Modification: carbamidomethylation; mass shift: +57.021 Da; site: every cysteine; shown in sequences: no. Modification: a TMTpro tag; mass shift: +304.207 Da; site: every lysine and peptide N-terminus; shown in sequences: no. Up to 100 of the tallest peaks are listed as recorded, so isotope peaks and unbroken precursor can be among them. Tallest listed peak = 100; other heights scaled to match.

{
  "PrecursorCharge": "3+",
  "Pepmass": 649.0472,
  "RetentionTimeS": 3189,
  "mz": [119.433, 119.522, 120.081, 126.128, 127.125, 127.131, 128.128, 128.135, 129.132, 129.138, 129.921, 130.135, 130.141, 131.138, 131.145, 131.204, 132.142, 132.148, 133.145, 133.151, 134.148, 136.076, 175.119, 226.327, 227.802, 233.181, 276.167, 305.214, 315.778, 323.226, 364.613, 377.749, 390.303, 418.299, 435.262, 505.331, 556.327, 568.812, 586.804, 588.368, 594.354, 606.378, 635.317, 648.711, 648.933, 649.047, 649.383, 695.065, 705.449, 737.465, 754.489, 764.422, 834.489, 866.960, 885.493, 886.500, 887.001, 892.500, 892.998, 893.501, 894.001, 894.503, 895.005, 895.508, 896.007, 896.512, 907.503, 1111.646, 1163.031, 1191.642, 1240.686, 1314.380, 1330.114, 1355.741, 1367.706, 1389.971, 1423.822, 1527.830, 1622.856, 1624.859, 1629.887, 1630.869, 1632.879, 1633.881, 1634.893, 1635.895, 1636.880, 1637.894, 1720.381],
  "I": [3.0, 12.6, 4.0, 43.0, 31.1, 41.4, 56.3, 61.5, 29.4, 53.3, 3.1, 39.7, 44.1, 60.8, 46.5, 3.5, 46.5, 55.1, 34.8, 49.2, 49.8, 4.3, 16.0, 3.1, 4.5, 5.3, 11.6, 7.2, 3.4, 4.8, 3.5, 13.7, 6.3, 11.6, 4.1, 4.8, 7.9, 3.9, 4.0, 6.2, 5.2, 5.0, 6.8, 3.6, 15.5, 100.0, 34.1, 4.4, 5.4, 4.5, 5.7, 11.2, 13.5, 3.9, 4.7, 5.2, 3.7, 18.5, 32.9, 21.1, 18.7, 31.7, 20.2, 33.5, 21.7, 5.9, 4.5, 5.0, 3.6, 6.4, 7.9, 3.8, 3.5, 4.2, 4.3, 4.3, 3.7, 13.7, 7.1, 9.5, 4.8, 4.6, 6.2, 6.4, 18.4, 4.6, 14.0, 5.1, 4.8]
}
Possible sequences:
* ISTVELEDFKR	0.99
Mass error: +1.1 ppm; Protein's organism: Homo sapiens; Residues the ladder does not order: L6-E7, F9-K10
Ions assigned:
imm F 120.081
tag reporter 126.128
tag reporter 127.125
tag reporter 127.131
tag reporter 128.128
tag reporter 128.135
tag reporter 129.132
tag reporter 129.138
tag reporter 130.135
tag reporter 130.141
tag reporter 131.138
tag reporter 131.145
tag reporter 132.142
tag reporter 132.148
tag reporter 133.145
tag reporter 133.151
tag reporter 134.148
y_1 175.119
cleaved tag 305.214
y_3²⁺ 377.749
a_1 390.303
b_1 418.299
y_4²⁺ 435.262
b_2 505.331
y_6²⁺ 556.327
b_3-H2O 588.368
b_3 606.378
prec³⁺ 649.047
prec³⁺ isotope 649.383
b_4 705.449
y_3-NH3 737.465
y_3 754.489
y_10²⁺ 764.422
b_5 834.489
y_6 1111.646
b_8 1191.642
y_7 1240.686
y_10 1527.830

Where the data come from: Biological source: Homo sapiens. Proteins were proteolysed with trypsin. Spectra were recorded on Orbitrap Ascend using HCD fragmentation.